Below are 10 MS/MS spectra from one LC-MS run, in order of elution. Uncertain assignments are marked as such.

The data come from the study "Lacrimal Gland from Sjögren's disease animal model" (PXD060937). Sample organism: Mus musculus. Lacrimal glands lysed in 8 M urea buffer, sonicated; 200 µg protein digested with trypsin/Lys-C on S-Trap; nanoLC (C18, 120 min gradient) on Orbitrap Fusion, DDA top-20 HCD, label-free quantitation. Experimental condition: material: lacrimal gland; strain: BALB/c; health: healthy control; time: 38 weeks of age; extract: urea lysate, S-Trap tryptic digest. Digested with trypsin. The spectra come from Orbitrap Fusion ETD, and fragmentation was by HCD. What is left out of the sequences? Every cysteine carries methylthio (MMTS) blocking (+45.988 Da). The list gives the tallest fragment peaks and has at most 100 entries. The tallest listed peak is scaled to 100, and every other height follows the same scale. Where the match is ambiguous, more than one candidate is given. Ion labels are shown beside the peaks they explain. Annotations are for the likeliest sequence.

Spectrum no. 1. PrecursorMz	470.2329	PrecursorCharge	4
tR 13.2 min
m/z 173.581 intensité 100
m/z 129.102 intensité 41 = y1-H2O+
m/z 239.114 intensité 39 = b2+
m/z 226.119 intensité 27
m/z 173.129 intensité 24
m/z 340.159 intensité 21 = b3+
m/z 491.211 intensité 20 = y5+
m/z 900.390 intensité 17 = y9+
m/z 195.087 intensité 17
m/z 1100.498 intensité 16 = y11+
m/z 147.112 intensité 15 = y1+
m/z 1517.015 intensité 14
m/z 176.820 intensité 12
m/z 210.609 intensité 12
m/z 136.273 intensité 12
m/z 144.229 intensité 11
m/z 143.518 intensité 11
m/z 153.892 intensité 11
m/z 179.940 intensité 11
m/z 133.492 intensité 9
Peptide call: THTVNKPTVGSQHGDGDK (probable, 90%)
Order not shown by the fragments: T1-H2, V4-P7, T8-V9, G10-H13, G14-D17

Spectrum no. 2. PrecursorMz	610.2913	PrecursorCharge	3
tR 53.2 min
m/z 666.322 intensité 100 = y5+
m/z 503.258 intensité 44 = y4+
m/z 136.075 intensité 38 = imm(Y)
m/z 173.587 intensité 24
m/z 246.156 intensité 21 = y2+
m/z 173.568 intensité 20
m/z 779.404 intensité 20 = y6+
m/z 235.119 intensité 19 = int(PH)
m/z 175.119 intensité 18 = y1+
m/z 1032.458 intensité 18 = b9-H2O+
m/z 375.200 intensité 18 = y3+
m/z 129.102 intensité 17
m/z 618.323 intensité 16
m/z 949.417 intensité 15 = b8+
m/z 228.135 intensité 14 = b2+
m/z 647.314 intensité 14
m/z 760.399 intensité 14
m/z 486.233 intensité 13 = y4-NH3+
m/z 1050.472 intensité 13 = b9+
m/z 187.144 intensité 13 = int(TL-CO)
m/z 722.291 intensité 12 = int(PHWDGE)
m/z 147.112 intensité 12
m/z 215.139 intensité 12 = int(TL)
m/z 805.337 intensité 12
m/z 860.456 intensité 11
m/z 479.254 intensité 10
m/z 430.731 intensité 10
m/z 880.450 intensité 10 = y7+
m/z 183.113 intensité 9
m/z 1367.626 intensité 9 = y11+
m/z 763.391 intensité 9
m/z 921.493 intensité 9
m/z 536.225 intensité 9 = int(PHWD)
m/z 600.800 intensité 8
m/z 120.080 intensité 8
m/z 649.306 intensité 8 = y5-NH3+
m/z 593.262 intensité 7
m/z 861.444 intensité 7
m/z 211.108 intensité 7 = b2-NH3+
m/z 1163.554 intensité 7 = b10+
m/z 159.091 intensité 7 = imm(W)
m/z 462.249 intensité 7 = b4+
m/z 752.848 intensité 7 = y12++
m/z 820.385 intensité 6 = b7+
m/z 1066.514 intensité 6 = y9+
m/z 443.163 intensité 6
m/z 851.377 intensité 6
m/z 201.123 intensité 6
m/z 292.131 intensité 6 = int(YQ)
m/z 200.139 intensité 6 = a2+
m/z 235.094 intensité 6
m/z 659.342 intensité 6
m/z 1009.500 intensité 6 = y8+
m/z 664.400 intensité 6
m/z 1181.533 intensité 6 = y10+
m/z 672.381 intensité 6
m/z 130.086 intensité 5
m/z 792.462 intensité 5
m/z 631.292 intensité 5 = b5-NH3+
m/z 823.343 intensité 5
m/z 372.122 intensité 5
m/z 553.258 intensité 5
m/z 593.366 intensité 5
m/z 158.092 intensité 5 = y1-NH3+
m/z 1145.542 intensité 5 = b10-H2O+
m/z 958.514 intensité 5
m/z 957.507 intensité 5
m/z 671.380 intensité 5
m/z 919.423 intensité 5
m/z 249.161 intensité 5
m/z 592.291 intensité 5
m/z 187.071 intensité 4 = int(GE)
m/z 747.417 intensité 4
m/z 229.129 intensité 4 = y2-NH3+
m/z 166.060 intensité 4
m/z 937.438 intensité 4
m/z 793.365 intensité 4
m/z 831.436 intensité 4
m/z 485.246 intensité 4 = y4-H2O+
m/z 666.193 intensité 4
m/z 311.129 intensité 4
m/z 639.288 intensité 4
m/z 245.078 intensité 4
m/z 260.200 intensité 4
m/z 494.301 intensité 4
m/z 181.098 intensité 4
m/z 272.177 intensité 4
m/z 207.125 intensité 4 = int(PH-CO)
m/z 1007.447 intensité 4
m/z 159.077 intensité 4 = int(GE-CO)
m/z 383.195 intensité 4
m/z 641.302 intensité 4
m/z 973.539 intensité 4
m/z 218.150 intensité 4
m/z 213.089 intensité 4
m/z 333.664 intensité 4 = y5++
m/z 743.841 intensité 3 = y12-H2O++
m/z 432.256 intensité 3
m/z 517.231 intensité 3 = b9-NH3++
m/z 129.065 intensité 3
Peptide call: LNPHWDGETLYQEAR (confident, 99%)
Order not shown by the fragments: L1-N2

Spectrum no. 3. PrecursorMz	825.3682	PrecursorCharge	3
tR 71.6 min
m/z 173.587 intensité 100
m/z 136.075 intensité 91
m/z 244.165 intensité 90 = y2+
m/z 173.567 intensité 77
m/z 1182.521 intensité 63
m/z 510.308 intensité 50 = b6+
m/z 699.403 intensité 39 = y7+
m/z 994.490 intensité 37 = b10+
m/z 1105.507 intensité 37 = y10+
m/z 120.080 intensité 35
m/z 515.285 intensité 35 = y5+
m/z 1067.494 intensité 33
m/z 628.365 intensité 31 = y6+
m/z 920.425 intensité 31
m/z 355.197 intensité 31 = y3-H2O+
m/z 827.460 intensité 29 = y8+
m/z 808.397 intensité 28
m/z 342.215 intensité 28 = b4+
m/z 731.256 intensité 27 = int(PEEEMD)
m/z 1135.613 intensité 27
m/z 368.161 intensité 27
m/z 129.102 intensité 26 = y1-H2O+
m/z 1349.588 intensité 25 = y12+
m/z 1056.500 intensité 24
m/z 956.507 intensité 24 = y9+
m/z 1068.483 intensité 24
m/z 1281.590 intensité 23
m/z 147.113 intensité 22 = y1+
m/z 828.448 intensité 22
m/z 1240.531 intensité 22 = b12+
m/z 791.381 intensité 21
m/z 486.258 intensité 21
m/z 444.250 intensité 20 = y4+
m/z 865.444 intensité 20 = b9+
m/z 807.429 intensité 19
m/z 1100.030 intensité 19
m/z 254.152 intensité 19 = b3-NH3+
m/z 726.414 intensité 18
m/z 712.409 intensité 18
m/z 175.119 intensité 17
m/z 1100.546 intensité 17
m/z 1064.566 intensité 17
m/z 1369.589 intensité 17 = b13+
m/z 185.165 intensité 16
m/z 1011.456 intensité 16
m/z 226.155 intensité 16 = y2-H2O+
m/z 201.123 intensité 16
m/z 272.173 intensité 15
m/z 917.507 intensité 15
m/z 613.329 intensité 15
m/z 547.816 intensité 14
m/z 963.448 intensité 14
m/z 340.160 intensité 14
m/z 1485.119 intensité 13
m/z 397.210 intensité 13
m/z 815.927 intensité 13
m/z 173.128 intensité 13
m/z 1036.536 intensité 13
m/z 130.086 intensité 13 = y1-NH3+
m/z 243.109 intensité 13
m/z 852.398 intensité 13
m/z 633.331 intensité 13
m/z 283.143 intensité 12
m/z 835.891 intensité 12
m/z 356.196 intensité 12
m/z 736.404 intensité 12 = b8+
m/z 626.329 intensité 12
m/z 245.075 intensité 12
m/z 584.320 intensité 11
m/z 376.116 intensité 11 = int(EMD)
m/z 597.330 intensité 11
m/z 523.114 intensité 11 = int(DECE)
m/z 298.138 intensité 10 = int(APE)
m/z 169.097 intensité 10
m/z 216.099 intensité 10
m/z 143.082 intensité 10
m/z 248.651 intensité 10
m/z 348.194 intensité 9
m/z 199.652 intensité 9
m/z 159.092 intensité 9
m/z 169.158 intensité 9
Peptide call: KAAAPAPEEEMDECEQALAAEPK (confident, 99%)
Order not shown by the fragments: K1-A4, P5-A6, P7-E8, A20-E21

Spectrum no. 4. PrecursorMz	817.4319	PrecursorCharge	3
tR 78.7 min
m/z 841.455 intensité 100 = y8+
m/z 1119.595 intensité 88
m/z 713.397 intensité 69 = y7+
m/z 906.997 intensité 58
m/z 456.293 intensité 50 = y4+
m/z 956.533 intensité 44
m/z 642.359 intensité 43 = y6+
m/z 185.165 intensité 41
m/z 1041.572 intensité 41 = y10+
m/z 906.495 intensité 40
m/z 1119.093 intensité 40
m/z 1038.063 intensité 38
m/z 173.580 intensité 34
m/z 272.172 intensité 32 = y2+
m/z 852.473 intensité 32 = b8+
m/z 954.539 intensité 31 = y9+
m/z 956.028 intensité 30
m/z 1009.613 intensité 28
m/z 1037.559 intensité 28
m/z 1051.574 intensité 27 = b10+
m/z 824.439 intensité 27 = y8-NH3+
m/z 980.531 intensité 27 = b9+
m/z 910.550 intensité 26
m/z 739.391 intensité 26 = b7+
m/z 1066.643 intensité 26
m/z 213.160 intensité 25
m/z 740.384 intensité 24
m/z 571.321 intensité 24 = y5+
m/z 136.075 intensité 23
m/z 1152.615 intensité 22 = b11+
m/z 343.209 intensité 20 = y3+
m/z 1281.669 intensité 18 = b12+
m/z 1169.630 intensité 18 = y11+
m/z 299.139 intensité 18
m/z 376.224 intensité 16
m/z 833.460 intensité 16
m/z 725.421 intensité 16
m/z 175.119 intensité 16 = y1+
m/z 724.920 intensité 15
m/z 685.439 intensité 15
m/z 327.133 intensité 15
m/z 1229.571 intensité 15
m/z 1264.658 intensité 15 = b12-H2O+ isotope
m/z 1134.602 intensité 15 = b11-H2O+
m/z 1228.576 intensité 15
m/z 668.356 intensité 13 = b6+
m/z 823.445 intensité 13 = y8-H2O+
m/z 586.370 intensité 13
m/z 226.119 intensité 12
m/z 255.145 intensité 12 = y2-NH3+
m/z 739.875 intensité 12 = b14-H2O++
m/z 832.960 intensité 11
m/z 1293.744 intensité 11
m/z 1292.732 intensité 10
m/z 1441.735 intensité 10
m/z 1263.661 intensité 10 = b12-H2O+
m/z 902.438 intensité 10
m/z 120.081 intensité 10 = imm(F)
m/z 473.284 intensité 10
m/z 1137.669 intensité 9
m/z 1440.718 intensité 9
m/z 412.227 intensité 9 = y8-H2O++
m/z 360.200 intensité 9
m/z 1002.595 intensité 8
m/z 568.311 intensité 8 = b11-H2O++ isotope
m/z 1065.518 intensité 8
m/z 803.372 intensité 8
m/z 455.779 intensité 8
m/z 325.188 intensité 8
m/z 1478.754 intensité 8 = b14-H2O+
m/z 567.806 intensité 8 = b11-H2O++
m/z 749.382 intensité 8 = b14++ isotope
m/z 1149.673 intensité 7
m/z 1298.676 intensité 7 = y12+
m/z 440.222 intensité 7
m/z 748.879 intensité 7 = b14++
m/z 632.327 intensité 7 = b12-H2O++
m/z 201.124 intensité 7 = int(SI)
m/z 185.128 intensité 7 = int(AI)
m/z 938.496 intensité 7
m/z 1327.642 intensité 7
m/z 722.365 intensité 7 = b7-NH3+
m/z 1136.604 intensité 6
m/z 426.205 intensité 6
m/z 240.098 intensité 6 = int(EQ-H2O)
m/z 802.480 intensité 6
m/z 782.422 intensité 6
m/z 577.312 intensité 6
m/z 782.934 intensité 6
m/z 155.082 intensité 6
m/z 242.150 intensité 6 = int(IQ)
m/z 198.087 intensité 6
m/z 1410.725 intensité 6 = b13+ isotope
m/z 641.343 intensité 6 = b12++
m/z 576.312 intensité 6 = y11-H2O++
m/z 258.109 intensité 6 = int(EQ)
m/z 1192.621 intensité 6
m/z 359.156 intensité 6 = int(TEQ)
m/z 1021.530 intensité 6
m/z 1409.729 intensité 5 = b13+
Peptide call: LGNVFHAIQATEQSIQAADLAPR (confident, 99%)
Order not shown by the fragments: L1-H6
Another precursor seems to contribute: VIYYVFTDRPADVPQVILGAGR, 3+, precursor 817.11. Ions: b2+ 213.16, y4+ 360.20, b3+ 376.22, y5+ 473.28, y6+ 586.37, y7+ 685.44, y9+ 910.55, y10+ 1009.61, y13+ 1292.73, b12+ 1440.72

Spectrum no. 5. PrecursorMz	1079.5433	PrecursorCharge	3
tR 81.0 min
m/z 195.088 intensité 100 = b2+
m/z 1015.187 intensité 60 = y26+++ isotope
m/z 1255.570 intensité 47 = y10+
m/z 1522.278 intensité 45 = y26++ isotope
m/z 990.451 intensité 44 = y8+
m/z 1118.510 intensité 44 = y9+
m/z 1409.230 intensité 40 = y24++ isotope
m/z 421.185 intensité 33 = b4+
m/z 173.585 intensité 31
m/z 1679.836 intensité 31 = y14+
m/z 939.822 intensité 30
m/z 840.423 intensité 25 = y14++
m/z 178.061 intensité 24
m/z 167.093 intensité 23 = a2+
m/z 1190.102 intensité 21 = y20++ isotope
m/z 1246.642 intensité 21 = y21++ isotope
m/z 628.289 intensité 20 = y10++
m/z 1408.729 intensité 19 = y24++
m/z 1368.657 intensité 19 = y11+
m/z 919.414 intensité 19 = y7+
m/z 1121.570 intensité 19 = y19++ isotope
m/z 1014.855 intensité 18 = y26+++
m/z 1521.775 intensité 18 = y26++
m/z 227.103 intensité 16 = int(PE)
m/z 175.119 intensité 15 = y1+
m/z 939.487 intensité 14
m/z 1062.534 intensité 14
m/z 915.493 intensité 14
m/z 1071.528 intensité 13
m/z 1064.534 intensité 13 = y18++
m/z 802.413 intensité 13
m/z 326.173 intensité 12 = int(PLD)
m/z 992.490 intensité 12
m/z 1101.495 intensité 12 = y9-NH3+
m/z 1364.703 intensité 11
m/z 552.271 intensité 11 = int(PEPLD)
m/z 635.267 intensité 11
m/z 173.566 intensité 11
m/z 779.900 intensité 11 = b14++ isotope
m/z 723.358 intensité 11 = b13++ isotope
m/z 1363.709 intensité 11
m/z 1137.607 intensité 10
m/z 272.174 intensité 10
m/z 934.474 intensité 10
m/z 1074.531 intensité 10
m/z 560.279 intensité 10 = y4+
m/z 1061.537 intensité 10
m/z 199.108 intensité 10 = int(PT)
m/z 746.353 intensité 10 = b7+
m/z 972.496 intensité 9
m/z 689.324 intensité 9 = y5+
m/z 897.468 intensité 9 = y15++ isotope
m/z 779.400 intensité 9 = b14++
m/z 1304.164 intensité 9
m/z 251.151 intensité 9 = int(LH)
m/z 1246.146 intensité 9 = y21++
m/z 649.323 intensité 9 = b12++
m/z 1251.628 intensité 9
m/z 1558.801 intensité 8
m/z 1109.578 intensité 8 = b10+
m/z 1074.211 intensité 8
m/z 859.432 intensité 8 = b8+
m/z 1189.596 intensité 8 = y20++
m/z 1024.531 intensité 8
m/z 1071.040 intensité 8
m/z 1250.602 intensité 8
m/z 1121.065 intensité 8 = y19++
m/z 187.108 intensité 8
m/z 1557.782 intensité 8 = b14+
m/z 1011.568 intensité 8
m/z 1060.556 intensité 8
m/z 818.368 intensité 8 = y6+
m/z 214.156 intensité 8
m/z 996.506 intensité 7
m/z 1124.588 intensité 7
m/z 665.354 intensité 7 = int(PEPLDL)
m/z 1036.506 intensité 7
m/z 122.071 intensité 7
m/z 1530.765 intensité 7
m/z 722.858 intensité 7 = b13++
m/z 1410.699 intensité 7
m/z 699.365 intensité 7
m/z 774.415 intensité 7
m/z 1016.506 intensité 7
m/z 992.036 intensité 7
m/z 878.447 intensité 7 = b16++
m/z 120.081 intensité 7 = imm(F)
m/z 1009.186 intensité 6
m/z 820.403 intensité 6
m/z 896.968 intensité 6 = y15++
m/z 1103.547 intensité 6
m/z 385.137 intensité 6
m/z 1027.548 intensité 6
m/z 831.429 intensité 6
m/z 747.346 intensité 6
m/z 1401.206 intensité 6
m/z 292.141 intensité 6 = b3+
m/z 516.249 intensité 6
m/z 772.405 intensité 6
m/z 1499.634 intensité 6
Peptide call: GHPEPLDLHLGMFLPTLLHQATEEQQER (confident, 99%)
Order not shown by the fragments: G1-H2, P5-D7, G11-M12, P15-T16, Q25-E27

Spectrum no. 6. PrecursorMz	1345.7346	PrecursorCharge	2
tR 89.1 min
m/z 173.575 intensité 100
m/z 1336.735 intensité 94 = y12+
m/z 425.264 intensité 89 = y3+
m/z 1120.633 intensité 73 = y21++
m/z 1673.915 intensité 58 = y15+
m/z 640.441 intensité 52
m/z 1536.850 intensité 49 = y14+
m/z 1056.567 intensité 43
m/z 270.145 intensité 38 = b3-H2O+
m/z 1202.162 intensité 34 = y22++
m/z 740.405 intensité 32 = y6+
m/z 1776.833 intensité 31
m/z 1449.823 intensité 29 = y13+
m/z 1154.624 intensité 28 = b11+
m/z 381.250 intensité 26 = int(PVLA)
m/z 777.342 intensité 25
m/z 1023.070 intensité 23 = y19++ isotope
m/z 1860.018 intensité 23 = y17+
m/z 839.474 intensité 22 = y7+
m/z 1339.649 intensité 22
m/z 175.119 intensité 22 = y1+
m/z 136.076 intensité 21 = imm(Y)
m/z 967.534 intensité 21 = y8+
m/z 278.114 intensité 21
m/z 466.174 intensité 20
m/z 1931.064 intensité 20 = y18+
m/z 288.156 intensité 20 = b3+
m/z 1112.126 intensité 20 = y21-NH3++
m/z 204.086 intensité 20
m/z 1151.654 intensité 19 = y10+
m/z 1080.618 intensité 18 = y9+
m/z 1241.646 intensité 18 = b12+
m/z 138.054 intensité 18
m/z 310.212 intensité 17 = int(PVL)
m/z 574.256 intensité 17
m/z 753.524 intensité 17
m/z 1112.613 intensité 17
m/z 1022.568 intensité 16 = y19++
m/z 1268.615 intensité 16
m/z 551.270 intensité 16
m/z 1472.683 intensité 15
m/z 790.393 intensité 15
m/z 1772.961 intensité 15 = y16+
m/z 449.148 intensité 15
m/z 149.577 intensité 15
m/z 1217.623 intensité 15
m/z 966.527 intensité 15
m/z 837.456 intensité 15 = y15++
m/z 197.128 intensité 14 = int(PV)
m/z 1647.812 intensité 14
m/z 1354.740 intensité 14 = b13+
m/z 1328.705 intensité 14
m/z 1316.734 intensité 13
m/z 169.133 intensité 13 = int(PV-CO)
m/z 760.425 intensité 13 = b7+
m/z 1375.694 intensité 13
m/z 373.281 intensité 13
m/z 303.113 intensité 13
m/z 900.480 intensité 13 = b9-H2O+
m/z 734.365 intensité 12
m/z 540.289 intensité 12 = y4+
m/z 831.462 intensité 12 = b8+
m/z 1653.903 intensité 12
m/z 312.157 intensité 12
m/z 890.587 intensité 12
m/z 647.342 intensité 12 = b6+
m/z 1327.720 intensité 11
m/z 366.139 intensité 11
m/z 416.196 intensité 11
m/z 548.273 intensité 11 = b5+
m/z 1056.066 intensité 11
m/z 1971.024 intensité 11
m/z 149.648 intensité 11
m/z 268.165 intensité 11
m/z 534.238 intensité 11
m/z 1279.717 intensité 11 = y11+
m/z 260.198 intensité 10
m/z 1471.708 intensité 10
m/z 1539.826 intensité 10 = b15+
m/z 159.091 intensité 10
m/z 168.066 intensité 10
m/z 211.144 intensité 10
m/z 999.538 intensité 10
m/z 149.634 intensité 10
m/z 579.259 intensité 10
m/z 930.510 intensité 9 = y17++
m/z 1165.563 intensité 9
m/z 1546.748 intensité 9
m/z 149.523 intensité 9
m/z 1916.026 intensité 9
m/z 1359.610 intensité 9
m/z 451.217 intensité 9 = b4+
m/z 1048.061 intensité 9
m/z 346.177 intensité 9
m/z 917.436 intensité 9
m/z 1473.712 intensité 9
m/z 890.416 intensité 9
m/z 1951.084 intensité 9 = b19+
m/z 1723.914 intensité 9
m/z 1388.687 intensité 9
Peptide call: STVYPVLASVHSLGQALQVSIDHLR (confident, 99%)
Order not shown by the fragments: S1-V3, S20-I21, H23-L24
Another precursor seems to contribute: YNMGLPVDFDQYNELHLPAVILK, 2+, precursor 1345.19. Ions: y2+ 260.20, b2+ 278.11, y3+ 373.28, b4+ 466.17, b5+ 579.26, y6+ 640.44, y7+ 753.52, y8+ 890.59

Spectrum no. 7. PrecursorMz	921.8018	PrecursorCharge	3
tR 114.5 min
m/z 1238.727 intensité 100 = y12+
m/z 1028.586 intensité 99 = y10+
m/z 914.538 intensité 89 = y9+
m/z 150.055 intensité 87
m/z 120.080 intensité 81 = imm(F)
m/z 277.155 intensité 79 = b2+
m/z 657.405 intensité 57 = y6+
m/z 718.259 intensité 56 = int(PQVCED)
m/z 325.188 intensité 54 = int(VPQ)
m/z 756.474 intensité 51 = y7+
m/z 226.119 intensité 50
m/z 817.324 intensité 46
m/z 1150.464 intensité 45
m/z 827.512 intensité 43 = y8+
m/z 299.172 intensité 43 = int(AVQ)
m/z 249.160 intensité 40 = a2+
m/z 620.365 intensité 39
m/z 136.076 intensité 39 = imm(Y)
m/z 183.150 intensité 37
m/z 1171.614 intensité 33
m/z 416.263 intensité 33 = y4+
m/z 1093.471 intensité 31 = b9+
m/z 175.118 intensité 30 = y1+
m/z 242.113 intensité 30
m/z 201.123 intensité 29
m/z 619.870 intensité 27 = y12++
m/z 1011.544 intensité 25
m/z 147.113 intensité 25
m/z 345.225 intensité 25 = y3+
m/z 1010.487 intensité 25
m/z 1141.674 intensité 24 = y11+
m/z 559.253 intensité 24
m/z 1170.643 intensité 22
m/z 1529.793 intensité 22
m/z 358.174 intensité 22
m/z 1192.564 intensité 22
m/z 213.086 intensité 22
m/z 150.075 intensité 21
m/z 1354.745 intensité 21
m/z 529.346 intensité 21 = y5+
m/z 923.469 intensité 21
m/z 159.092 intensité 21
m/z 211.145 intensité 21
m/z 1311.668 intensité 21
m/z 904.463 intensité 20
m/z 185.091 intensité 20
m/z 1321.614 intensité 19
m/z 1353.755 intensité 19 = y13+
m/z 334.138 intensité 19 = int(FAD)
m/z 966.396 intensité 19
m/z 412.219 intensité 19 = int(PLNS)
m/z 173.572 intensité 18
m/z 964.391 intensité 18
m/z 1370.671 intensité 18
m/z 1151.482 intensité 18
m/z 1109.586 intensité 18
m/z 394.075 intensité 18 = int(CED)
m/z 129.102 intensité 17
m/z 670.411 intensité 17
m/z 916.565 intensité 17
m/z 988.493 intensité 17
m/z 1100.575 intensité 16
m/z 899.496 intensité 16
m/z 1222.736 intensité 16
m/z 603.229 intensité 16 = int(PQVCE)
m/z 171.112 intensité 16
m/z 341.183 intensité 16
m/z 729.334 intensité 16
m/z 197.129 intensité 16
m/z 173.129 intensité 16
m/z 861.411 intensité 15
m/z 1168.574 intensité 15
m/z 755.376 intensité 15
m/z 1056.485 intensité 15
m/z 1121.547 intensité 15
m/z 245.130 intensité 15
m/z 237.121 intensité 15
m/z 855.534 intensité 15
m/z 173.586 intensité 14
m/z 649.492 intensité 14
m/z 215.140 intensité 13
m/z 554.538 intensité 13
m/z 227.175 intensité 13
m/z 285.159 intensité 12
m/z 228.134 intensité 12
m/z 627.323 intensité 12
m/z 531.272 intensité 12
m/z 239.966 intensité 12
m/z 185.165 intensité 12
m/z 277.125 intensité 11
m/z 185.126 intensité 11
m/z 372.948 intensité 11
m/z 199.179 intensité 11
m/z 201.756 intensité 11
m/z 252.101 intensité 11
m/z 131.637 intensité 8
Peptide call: IYVPQVCEDVFADPLNSAVQLAGLR (confident, 99%)
Order not shown by the fragments: I1-Y2, V3-D9, V10-A12, G23-L24

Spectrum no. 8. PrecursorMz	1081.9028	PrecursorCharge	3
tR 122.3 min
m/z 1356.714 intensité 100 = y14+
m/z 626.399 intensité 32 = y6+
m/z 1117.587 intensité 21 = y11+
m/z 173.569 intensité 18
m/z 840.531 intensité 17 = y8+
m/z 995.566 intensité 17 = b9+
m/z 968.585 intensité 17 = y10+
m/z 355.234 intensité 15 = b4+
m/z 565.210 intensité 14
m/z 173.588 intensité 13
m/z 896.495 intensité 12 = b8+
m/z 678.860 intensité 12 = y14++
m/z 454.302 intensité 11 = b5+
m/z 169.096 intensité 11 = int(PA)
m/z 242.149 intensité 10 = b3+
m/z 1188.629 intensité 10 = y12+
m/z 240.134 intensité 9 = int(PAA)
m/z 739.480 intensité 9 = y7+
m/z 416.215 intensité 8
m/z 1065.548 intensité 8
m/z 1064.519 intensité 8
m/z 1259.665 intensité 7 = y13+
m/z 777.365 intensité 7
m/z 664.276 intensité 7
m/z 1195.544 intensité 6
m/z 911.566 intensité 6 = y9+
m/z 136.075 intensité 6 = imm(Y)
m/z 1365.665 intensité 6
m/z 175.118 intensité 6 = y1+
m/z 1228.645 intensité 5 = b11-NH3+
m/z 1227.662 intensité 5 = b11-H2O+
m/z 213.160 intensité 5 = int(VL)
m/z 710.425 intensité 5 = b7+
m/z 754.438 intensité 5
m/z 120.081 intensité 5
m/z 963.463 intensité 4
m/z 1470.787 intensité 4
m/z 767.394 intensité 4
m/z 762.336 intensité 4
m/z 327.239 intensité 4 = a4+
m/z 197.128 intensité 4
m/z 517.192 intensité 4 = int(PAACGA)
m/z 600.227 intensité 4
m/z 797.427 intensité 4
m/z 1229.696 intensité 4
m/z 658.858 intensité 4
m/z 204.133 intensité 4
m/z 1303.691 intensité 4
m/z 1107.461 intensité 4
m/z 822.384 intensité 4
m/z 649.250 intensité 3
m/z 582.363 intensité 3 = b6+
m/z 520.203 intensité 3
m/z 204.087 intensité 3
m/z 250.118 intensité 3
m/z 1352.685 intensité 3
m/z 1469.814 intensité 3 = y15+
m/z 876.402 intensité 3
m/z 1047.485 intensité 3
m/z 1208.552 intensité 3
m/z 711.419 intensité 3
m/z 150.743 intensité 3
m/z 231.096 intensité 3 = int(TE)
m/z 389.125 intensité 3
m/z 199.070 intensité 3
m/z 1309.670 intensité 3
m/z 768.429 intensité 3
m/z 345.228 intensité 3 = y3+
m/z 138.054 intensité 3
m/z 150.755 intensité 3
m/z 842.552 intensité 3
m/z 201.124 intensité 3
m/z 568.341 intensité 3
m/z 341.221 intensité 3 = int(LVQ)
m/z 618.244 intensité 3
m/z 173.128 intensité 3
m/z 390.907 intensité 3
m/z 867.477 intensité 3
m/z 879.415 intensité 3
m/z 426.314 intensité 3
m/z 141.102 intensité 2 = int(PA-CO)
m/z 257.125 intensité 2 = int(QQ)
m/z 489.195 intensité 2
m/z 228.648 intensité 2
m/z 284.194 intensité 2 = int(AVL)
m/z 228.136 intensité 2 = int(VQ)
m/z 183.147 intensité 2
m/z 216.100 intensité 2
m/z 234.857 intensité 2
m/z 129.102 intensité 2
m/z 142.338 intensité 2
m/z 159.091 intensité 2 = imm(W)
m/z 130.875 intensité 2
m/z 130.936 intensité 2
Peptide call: AAVLVQQWVSYADTELIPAACGATLPALGLR (confident, 99%)
Order not shown by the fragments: A1-V3, S10-L16, P26-L28, G29-L30

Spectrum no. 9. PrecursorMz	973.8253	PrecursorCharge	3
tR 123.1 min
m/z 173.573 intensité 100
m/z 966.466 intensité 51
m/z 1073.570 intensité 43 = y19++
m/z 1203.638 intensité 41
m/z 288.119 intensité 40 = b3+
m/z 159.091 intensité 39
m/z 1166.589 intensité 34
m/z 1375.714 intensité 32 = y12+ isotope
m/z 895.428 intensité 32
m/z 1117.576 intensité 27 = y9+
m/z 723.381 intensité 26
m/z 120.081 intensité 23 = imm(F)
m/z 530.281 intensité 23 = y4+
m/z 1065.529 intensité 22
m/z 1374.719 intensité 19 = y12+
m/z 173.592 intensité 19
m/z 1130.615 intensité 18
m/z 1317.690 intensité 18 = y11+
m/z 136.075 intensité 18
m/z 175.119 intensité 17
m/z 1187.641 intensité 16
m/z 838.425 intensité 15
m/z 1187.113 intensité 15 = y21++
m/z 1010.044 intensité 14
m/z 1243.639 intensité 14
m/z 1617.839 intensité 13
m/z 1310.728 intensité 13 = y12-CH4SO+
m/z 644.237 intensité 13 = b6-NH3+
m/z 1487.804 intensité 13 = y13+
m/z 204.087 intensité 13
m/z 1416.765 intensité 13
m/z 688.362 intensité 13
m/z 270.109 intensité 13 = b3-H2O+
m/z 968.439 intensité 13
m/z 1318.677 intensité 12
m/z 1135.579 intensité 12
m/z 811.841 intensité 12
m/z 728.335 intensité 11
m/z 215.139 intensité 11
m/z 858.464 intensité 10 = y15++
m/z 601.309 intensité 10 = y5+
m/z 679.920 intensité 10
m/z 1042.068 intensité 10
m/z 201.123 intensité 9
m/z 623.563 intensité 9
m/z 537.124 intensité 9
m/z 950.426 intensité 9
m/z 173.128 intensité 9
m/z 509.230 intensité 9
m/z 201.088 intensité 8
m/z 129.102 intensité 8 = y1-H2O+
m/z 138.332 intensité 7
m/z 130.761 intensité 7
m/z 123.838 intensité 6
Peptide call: ADTMQNIESTIVELGSIFQQLAHM[Oxidation]VK (probable, 90%)
Order not shown by the fragments: A1-T3, M4-Q5, N6-I7, E8-I11, V12-E13, S16-I17, F18-L21, H23-K26

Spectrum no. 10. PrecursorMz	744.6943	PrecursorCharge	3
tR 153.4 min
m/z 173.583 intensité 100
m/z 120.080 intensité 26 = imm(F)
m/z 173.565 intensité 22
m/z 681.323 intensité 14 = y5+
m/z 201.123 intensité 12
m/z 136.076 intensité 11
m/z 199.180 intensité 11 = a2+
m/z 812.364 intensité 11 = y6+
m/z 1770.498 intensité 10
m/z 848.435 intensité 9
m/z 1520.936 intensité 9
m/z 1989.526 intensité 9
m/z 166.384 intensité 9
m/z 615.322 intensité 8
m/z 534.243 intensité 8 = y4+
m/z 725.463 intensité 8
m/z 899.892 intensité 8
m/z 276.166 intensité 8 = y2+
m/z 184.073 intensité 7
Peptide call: LLIAELAISACEFMFEETR (possible, 60%)